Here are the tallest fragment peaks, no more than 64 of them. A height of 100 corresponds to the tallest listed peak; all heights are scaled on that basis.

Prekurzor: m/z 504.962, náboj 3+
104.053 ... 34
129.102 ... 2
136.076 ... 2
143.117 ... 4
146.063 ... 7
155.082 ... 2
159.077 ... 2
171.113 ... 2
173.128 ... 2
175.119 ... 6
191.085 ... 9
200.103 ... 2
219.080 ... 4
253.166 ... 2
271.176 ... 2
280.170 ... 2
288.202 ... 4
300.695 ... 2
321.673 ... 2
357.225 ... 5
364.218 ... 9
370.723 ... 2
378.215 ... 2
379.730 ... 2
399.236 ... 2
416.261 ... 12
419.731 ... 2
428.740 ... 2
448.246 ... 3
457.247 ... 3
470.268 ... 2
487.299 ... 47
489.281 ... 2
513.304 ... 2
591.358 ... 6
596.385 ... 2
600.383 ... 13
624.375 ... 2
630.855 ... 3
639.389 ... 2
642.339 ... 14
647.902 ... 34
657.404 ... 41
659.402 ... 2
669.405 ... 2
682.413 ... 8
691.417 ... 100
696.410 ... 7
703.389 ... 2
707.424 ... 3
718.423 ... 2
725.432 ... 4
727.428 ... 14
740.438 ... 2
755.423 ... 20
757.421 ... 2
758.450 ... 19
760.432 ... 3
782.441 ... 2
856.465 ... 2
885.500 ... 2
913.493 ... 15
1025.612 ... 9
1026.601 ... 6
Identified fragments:
m/z 691.417: y13^2
m/z 487.299: y4
m/z 657.404: y6
m/z 104.053: imm(M)
m/z 647.902: y12^2
m/z 755.423: b7
m/z 758.450: y7
m/z 913.493: b9
m/z 642.339: b6
m/z 727.428: a7
m/z 600.383: y5
m/z 416.261: y3
m/z 191.085: a2
m/z 1025.612: y10
m/z 682.413: y13-H2O^2
m/z 175.119: y1
m/z 591.358: y11^2
m/z 357.225: int SLR
m/z 288.202: y2
m/z 143.117: int GI-CO
m/z 219.080: b2
m/z 448.246: b9-H2O^2
m/z 457.247: b9^2
m/z 159.077: int TG
m/z 470.268: y4-NH3
m/z 200.103: int AQ
m/z 155.082: int PG
m/z 885.500: a9
m/z 856.465: b8
m/z 428.740: b8^2
m/z 271.176: y2-NH3
m/z 300.695: y5^2
m/z 639.389: y12-NH3^2
m/z 171.113: int GI
m/z 513.304: y10^2
m/z 321.673: b6^2
m/z 378.215: b7^2
m/z 399.236: y3-NH3
m/z 419.731: b8-H2O^2
m/z 740.438: y7-H2O
m/z 370.723: y7-H2O^2
m/z 379.730: y7^2
Best hit: MSLRPGITGLAQIR, 99%
Matched intensity: 87%
Bond coverage: 12 of 13
Source protein: Sugar transferase (Amuc_2080, B2UPB8)
Position in protein: 150-163
Species: Akkermansia muciniphila

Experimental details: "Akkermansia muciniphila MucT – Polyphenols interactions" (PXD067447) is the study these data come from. The sample is from Akkermansia muciniphila ATCC BAA-835. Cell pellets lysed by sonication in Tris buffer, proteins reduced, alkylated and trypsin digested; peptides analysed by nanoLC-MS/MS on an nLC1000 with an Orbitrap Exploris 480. Sample details: strain: MucT (ATCC BAA-835); material: cells; medium: basal medium; treatment: vehicle control; time: 12 h. The sample was digested using trypsin. Note that the data were acquired on Orbitrap Exploris 480 with HCD fragmentation.